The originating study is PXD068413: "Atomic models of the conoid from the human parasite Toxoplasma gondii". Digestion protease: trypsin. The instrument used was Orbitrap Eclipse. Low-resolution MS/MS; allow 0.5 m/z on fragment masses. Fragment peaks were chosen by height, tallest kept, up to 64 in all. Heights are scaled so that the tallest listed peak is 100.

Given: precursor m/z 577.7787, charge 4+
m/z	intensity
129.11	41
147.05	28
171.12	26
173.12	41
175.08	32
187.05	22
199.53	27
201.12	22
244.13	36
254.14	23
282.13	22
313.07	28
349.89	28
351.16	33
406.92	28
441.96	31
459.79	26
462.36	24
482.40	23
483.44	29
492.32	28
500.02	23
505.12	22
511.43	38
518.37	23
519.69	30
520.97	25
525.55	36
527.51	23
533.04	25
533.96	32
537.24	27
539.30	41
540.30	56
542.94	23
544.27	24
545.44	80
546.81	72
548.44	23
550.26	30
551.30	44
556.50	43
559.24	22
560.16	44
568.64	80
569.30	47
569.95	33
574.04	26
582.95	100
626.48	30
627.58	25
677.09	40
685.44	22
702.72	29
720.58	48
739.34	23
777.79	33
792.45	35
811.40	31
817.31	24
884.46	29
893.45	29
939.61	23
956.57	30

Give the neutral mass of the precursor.
First m/z − 1.00728, then × 4: 2307.086 Da.

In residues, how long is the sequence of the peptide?
It contains 22 residues.

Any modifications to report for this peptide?
Nope.

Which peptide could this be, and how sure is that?
EAVSLASPNSTSPQQSHSTHSR
Certainty: 0.99
Alternative assignments: none found

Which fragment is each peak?
a2 173.12
y1 175.08
b2 201.12
b3-H2O 282.13
y15+++ 551.30
y10++ 582.95
y11++ 626.48
y12++ 677.09
b14++ 685.44
y13++ 720.58
y14++ 777.79
y7 811.40
y8 939.61
b10 956.57

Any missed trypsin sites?
No.

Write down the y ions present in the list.
y1, y7, y8, y10, y11, y12, y13, y14 and y15.